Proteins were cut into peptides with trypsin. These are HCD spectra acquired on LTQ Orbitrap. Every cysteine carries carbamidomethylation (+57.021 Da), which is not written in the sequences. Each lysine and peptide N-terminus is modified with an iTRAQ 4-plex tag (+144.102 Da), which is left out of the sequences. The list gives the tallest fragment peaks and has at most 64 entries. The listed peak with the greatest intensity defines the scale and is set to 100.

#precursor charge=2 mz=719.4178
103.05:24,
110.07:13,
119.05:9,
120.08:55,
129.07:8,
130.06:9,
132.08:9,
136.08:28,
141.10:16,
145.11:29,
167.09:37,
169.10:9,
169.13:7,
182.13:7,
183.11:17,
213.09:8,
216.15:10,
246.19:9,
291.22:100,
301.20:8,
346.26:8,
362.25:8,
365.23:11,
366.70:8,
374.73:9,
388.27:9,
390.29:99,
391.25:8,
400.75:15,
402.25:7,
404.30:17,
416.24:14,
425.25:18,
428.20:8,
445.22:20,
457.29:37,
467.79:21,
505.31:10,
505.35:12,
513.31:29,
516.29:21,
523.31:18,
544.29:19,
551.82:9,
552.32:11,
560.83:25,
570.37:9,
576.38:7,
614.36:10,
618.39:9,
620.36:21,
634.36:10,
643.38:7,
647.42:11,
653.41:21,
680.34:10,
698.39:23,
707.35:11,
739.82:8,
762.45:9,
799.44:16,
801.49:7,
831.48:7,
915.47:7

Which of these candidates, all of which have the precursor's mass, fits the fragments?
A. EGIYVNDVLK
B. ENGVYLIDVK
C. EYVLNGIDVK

Candidate B: ENGVYLIDVK. Matched b and y fragment ions: 3 for A, 7 for B and 4 for C.

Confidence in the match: very high, 99%
Labelled peaks: 136.08 -> imm. Y, 145.11 -> whole tag, 291.22 -> y1, 390.29 -> y2, 445.22 -> b3, 505.31 -> y3, 516.29 -> a4, 544.29 -> b4, 618.39 -> y4, 707.35 -> b5